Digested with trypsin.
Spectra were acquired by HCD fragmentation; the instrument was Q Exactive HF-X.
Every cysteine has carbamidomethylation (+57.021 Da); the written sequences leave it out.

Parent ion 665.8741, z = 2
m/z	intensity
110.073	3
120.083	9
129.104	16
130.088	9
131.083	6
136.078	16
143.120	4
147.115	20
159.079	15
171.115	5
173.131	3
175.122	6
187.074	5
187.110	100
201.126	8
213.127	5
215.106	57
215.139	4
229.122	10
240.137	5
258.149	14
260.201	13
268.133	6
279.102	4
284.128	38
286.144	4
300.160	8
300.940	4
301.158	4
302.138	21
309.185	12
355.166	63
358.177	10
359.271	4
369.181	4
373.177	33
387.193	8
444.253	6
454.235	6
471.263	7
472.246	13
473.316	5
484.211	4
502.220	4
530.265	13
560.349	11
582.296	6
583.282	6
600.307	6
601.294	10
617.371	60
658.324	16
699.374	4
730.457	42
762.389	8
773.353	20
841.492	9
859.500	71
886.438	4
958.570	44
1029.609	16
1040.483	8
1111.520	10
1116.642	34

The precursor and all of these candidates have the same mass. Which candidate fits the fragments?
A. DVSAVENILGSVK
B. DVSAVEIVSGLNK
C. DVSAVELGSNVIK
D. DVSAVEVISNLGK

Which one? C, DVSAVELGSNVIK.

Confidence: confident, 99%
Fragment ions: 147.115 -> y(1), 260.201 -> y(2), 359.271 -> y(3), 473.316 -> y(4), 560.349 -> y(5), 617.371 -> y(6), 309.185 -> y(6)^2+, 730.457 -> y(7), 859.500 -> y(8), 958.570 -> y(9), 1029.609 -> y(10), 1116.642 -> y(11), 215.106 -> b(2), 302.138 -> b(3), 373.177 -> b(4), 472.246 -> b(5), 601.294 -> b(6), 129.104 -> y(1)-H2O, 130.088 -> y(1)-NH3, 841.492 -> y(8)-H2O, 284.128 -> b(3)-H2O, 355.166 -> b(4)-H2O, 454.235 -> b(5)-H2O, 583.282 -> b(6)-H2O, 187.110 -> a(2), 444.253 -> a(5), 131.083 -> int(SA-CO), 143.120 -> int(AV-CO), 159.079 -> int(SA), 171.115 -> int(AV), 201.126 -> int(VE-CO), 229.122 -> int(VE), 240.137 -> int(VSA-H2O), 258.149 -> int(VSA), 300.160 -> int(AVE), 358.177 -> int(GSNV), 387.193 -> int(SAVE)